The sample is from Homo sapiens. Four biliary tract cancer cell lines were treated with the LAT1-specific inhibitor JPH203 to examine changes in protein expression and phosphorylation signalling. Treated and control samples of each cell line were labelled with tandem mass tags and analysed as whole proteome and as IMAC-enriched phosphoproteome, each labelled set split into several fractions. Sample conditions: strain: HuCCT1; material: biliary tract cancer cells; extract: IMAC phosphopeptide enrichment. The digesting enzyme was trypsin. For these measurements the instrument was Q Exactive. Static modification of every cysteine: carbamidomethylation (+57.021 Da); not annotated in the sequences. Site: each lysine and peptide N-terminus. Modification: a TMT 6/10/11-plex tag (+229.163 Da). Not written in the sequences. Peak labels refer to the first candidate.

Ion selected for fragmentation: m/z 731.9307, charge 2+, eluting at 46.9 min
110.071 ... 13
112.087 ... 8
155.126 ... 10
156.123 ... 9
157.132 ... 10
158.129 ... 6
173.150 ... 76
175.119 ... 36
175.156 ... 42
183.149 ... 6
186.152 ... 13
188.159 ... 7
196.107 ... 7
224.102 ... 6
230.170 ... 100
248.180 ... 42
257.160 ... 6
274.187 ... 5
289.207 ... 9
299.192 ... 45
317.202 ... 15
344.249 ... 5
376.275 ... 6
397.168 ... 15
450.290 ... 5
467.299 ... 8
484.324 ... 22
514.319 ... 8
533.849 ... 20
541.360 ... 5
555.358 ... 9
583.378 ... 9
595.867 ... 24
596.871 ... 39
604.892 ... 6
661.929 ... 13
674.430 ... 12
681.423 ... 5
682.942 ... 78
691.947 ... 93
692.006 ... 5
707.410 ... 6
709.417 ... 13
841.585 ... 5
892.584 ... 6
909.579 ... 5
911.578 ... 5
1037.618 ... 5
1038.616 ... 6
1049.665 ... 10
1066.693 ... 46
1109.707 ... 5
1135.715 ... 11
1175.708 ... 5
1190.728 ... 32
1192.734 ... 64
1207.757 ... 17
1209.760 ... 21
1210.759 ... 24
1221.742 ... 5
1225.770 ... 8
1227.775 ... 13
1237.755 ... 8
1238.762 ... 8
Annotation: y1 +R (175.119) | y2 +V (274.187) | y4 +PI (484.324) | y5 +K (841.585) | y7 +PQ (1066.693) | y7²⁺ (533.849) | b1 +S[+79.9663] (397.168) | y2-NH3 (257.160) | y4-NH3 (467.299) | y7-NH3 (1049.665) | p-H3PO4²⁺ (682.942) | int. PQK (583.378) | int. PQKPIV (892.584) | R-NH3 immonium (112.087) | intact tag (230.170)
ID: S[+79.9663]PQKPIVR
How sure: 0.99
Could also be: none found
Formula: C57[13C]8H114N15[15N]2O18P; Precursor error: -0.4 ppm; Bonds covered: 5 of 7; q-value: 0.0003; Measured neutral mass: 1461.847 Da